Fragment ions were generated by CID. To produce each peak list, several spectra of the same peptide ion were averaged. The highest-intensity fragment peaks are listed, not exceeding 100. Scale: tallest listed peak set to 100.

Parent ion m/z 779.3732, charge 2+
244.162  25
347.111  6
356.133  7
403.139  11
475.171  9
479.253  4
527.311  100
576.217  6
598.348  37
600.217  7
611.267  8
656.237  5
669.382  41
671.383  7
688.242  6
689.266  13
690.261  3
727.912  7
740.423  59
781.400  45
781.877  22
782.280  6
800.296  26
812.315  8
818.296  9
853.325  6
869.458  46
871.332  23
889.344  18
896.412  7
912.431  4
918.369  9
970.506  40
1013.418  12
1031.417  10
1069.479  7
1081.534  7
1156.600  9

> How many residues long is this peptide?
It contains 16 residues.

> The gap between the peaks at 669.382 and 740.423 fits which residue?
The spacing comes out at 71.041. That corresponds to alanine (A), residue mass 71.037.

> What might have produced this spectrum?
[+42.0106]-ASSDGQTEAAAPSVPK (prob. 99%)

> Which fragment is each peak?
527.311 [y5]; 740.423 [y8]; 869.458 [y9]; 669.382 [y7]; 970.506 [y10]; 598.348 [y6]; 800.296 [b8-H2O]; 244.162 [y2]; 871.332 [b9-H2O]; 889.344 [b9]; 689.266 [b7]; 403.139 [b4]; 1031.417 [b11]; 818.296 [b8]; 1081.534 [y11-NH3]; 347.111 [internal SSDG]; 690.261 [b7 isotope]

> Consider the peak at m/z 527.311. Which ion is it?
m/z 527.311 = y5; the last 5 residues (PSVPK), charge 1+.

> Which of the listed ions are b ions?
b4, b7, b8, b9 and b11.